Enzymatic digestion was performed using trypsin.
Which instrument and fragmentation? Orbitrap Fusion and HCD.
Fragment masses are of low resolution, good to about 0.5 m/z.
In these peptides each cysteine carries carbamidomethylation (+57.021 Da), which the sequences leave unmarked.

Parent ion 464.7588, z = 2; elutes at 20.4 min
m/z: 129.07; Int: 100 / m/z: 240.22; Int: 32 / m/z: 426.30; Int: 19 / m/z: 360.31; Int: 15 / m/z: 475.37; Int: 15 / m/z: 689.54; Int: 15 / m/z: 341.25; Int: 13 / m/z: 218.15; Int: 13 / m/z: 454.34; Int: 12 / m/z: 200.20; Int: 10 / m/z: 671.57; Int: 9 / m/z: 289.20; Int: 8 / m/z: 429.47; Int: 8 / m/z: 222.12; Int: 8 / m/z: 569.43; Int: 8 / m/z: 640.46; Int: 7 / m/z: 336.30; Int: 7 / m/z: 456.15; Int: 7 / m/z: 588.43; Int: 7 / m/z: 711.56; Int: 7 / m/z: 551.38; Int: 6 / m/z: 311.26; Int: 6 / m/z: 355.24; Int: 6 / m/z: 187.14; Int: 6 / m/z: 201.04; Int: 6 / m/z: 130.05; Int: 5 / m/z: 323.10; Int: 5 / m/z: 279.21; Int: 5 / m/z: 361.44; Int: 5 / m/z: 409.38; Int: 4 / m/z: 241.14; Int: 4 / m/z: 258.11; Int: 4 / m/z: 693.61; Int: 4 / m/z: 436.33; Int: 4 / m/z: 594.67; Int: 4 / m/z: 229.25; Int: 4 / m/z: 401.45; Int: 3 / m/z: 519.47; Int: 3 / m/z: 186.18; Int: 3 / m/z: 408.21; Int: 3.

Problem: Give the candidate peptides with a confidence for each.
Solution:
- (pyro)-QKTLDAAKA 0.99

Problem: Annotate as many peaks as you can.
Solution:
m/z 218.15: y2
m/z 289.20: y3
m/z 360.31: y4
m/z 475.37: y5
m/z 588.43: y6
m/z 689.54: y7
m/z 409.38: y8^2+
m/z 240.22: b2
m/z 341.25: b3
m/z 454.34: b4
m/z 569.43: b5
m/z 640.46: b6
m/z 711.56: b7
m/z 200.20: y2-H2O
m/z 222.12: b2-H2O
m/z 436.33: b4-H2O
m/z 551.38: b5-H2O
m/z 361.44: y4 13C